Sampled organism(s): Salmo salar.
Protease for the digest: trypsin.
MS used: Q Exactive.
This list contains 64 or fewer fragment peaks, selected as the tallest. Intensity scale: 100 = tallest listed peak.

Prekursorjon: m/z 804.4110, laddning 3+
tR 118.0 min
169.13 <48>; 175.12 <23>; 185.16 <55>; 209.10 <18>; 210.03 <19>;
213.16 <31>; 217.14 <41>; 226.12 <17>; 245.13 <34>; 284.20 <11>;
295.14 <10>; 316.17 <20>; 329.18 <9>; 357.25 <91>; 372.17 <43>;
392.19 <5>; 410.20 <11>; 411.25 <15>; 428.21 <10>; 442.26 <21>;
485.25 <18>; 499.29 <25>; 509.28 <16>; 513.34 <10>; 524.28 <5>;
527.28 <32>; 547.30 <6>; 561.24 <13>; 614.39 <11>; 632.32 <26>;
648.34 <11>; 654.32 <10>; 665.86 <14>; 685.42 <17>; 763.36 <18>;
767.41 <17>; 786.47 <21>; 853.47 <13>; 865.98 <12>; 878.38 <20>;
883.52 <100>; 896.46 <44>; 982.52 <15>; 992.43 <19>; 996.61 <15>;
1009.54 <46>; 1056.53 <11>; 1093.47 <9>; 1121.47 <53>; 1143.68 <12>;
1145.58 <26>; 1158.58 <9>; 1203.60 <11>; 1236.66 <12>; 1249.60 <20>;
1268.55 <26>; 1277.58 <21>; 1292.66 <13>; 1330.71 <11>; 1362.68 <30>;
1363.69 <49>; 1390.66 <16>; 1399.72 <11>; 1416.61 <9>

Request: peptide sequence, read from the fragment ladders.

For precursor m/z 804.4110 and charge 3+: neutral mass 2410.211 Da.

y ions: C-terminus first, starting mass water plus a proton (19.018):
y? 357.25: +338.23 = a stretch of undetermined residues
y? 513.34: +156.09 = a mass that would fit R, or G + V
y? 614.39: +101.05 = T
y? 685.42: +71.03 = A
y? 786.47: +101.05 = T
y? 883.52: +97.05 = P
y? 996.61: +113.09 = L/I
y? 1143.68: +147.07 = F
Whole peptide (MH+) minus the last y ion: 1267.54 = a stretch of undetermined residues

The b series goes from the N-terminus, and its starting value is a proton (1.007):
b2 209.10: +208.09 = a mass that would fit A + H
b3 372.17: +163.07 = Y
b4 485.25: +113.08 = L/I
b5 632.32: +147.07 = F
b6 763.36: +131.04 = M
b7 878.38: +115.02 = D
b8 992.43: +114.05 = N
b9 1121.47: +129.04 = E
b10 1268.55: +147.08 = F

Sequence with mass gaps: (208.09 Da)YLFMDNEFFLPTAT(156.09 Da)(338.23 Da). L = Leu or Ile.

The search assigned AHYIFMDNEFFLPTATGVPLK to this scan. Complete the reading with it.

Gap 208.09 -> AH (208.096)
Gap 156.09 -> GV (156.090)
Gap 338.23 -> PLK (338.232)
Total: 2410.203 Da calculated, 2410.211 Da from the precursor.

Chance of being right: 0.99
Annotated peaks: y9 = 883.52; y3 = 357.25; b9 = 1121.47; b3 = 372.17; int PTATGV = 527.28; b10 = 1268.55; b5 = 632.32; y8 = 786.47; y9++ = 442.26; b7 = 878.38; b8 = 992.43; b2 = 209.10; b4 = 485.25; b6 = 763.36; y7 = 685.42; y14++ = 767.41; y10 = 996.61; b9++ = 561.24; y11 = 1143.68; y6 = 614.39; y5 = 513.34; int PTATG = 428.21; a9 = 1093.47; int ATGV = 329.18